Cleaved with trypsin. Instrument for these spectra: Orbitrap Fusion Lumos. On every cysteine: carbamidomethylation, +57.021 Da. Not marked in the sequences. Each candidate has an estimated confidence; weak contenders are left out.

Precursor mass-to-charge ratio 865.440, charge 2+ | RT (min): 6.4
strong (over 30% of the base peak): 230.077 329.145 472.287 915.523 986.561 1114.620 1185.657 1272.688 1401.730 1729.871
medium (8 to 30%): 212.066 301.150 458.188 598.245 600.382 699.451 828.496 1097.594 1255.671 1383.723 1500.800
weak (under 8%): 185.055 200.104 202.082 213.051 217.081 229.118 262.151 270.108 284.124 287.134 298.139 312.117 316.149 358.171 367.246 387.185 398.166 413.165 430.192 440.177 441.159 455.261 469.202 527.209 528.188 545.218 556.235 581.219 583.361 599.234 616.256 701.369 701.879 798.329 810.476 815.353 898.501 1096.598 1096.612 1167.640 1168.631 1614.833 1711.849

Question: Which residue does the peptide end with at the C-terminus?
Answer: Residue: serine (S).

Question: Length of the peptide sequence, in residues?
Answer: A total of 16 residues.

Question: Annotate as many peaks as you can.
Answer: 200.104 [int AQ]; 202.082 [a2]; 212.066 [b2-H2O]; 213.051 [b2-NH3]; 217.081 [int ES]; 229.118 [int VE]; 230.077 [b2]; 262.151 [y2]; 287.134 [int SAQ]; 298.139 [int VES-H2O]; 301.150 [a3]; 312.117 [b3-NH3]; 316.149 [int VES]; 329.145 [b3]; 358.171 [int SAQA]; 367.246 [int PLR]; 387.185 [int VESA]; 430.192 [a4]; 440.177 [b4-H2O]; 441.159 [b4-NH3]; 455.261 [y4-NH3]; 458.188 [b4]; 472.287 [y4]; 527.209 [b5-H2O]; 528.188 [b5-NH3]; 545.218 [b5]; 598.245 [b6-H2O]; 599.234 [b6-NH3]; 600.382 [y5]; 616.256 [b6]; 699.451 [y6]; 701.369 [y13++]; 798.329 [b8-NH3]; 810.476 [y7-H2O]; 815.353 [b8]; 828.496 [y7]; 898.501 [y8-NH3]; 915.523 [y8]; 986.561 [y9]; 1096.612 [y10-H2O]; 1097.594 [y10-NH3]; 1114.620 [y10]; 1167.640 [y11-H2O]; 1168.631 [y11-NH3]; 1185.657 [y11]; 1255.671 [y12-NH3]; 1272.688 [y12]; 1383.723 [y13-H2O]; 1401.730 [y13]; 1500.800 [y14]; 1614.833 [y15]; 1729.871 [precursor]

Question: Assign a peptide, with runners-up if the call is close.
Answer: DNVESAQASEVKPLRS [firm, 99%]

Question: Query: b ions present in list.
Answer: b2, b3, b4, b5, b6 and b8.

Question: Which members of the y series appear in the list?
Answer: y2, y4, y5, y6, y7, y8, y9, y10, y11, y12, y13, y14 and y15.

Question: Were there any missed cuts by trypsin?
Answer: 1 (after R15).